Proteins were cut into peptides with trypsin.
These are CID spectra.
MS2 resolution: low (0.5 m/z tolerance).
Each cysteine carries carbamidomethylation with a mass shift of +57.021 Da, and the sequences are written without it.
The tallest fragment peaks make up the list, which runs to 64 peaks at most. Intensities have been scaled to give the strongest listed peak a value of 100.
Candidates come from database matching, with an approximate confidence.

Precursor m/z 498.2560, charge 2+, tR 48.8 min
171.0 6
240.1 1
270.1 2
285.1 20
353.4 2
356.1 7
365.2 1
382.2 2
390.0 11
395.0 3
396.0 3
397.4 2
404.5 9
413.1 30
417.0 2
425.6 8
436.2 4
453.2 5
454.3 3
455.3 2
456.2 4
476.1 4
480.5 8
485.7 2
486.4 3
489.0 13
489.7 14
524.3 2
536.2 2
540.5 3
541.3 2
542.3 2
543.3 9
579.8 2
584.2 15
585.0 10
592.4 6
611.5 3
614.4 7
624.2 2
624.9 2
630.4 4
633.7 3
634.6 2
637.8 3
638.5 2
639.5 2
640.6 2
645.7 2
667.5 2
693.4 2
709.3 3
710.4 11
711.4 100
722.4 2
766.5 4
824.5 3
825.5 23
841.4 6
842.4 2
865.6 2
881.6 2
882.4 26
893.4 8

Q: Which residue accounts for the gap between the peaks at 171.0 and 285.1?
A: The gap is 114.1, which matches asparagine (N), residue mass 114.0.

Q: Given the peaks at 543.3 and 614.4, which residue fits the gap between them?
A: The residue mass of alanine (A) is 71.0, which matches the gap of 71.1.

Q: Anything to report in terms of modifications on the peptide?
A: Reportable modification: yes; a heavy SILAC label on K9.

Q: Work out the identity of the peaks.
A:
| m/z | ion |
|---|---|
| 270.1 | y2 |
| 456.2 | y3 |
| 543.3 | y4 |
| 614.4 | y5 |
| 711.4 | y6 |
| 825.5 | y7 |
| 413.1 | y7^2 |
| 882.4 | y8 |
| 171.0 | b2 |
| 285.1 | b3 |
| 382.2 | b4 |
| 453.2 | b5 |
| 841.4 | b8 |
| 436.2 | b5-17 |
| 709.3 | b7-17 |
| 842.4 | b8 M+1 |

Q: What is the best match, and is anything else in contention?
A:
- IGNPASWDK[Label:13C(6)15N(2)] (0.99)